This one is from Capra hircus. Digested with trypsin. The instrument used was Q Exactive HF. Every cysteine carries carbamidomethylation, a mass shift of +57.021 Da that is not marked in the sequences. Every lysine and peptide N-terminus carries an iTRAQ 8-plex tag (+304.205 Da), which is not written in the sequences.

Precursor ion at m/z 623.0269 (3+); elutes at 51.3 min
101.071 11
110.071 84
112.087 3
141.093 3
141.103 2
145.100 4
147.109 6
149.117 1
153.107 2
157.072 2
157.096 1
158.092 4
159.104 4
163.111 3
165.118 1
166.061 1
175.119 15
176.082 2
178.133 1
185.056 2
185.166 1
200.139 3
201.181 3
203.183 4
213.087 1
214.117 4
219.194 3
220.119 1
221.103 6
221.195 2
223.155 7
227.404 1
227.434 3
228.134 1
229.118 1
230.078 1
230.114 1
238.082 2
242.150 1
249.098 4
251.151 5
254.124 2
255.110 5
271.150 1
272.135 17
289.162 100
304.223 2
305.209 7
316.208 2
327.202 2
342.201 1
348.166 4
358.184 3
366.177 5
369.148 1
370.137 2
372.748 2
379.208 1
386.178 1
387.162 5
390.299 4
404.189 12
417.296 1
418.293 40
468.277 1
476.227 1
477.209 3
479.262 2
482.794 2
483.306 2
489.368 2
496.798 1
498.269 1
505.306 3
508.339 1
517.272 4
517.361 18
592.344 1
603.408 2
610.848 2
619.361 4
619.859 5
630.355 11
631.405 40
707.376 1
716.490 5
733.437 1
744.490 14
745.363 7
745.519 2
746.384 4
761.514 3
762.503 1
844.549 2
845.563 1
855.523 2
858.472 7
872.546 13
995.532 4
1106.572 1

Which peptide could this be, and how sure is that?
{"LVNLQHLDLLN[Deamidated]NR": 0.99}

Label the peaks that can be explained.
101.07 immonium Q | 110.07 immonium H | 112.09 immonium R-NH3 | 158.09 y1-NH3 | 175.12 y1 | 200.14 NL-CO internal | 214.12 VN internal | 223.16 HL-CO internal | 228.13 NL internal | 229.12 LD internal | 230.08 N[Deamidated]N internal | 242.15 LQ internal | 251.15 HL internal | 271.15 y2-H2O | 272.14 y2-NH3 | 289.16 y2 | 327.20 VNL internal | 342.20 LDL internal | 366.18 HLD internal | 379.21 LQH internal | 386.18 y3-H2O | 387.16 y3-NH3 | 390.30 a1 | 404.19 y3 | 418.29 b1 | 479.26 HLDL internal | 489.37 a2 | 496.80 b6-NH3++ | 498.27 y8++ | 505.31 b6++ | 517.27 y4 | 517.36 b2 | 603.41 a3 | 610.85 b8-NH3++ | 619.36 b8++ | 619.86 b8++ isotope | 630.36 y5 | 631.41 b3 | 716.49 a4 | 744.49 b4 | 844.55 a5 | 855.52 b5-NH3 | 858.47 y7 | 872.55 b5 | 995.53 y8 | 1106.57 y9-NH3

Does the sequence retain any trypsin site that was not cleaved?
No site was missed.

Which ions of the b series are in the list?
b1, b2, b3, b4, b5, b6 and b8.

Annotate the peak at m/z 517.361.
Assignment for m/z 517.361: b2, i.e. the first 2 residues (LV), charge 1+.

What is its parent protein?
Leucine-rich repeat-containing protein 59 (LRRC59, A0A452DVV9), residues 84 to 96.